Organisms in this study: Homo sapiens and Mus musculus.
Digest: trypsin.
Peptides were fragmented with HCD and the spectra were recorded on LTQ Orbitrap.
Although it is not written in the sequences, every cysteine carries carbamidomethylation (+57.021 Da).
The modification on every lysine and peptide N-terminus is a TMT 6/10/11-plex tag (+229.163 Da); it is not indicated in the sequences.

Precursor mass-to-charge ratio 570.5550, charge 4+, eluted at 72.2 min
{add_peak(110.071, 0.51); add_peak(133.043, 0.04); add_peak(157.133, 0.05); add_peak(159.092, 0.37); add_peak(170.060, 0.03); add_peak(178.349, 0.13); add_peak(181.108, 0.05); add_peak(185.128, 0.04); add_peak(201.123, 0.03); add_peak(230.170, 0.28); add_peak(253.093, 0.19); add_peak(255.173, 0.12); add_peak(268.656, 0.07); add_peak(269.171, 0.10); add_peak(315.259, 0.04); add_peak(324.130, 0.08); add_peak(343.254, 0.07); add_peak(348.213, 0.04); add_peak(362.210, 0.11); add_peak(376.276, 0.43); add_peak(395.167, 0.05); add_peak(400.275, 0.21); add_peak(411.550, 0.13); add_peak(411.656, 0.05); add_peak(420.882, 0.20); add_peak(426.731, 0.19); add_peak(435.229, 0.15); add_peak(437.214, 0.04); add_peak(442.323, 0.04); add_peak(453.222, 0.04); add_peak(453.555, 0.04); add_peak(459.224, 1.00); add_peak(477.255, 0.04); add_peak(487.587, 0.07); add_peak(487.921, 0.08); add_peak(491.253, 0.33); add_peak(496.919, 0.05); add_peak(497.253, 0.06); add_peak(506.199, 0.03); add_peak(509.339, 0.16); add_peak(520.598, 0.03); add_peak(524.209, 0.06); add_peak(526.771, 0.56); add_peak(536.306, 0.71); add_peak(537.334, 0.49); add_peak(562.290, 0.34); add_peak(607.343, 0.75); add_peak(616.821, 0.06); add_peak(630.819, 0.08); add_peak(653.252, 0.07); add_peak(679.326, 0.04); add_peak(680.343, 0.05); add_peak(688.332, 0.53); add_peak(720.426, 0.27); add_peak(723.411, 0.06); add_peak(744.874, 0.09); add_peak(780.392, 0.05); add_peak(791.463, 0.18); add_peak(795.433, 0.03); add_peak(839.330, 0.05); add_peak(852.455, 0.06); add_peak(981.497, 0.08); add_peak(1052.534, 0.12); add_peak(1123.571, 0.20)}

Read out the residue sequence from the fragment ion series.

The precursor is at m/z 570.5550, its charge is 4+, and its neutral mass is 2278.191 Da.

y series read C-terminus first; origin at water plus a proton (19.018):
y1 376.276: +357.258 = K(+229.16)
y2 536.306: +160.030 = C(+57.02)
y3 607.343: +71.037 = A
y4 720.426: +113.083 = L/I
y5 791.463: +71.037 = A
Going from the last y ion to the whole peptide (MH+): 1487.74 = a stretch that the mass alone does not identify

The b series goes from the N-terminus, and its starting value is a proton (1.007):
b1 343.254: +342.247 = L/I with the terminal +229.16
b2 400.275: +57.021 = G
b3 537.334: +137.059 = H
b4 723.411: +186.077 = W
b5 852.455: +129.044 = E
b6 981.497: +129.042 = E
b7 1052.534: +71.037 = A
b8 1123.571: +71.037 = A

Across the two ladders, b 1123.571 to the complement of y 791.463: 365.17 = a stretch that the mass alone does not identify

The steps fix LGHWEEAA[365.17]ALACK, where a mass stands for residues that they leave open. Each L may be isoleucine.

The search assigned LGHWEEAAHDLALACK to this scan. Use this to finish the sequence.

HDL accounts for the 365.17 gap (calc. 365.170).
The whole peptide comes to 2278.193 Da, against 2278.191 measured.

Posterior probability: 0.99
What each peak is: 376.28 is y1, 536.31 is y2, 268.66 is y2++, 607.34 is y3, 720.43 is y4, 791.46 is y5, 343.25 is b1, 400.28 is b2, 537.33 is b3, 269.17 is b3++, 723.41 is b4, 362.21 is b4++, 852.46 is b5, 426.73 is b5++, 981.50 is b6, 491.25 is b6++, 1052.53 is b7, 526.77 is b7++, 1123.57 is b8, 562.29 is b8++, 630.82 is b9++, 420.88 is b9+++, 688.33 is b10++, 459.22 is b10+++, 744.87 is b11++, 496.92 is b11+++, 780.39 is b12++, 520.60 is b12+++, 679.33 is b10-H2O++, 315.26 is a1, 509.34 is a3, 157.13 is internal LA-CO, 185.13 is internal LA, 253.09 is internal HD, 324.13 is internal AHD, 395.17 is internal AAHD, 437.21 is internal AHDL, 110.07 is imm. H, 133.04 is imm. C(cam), 159.09 is imm. W, 230.17 is tag ion, 497.25 is b11+++ isotope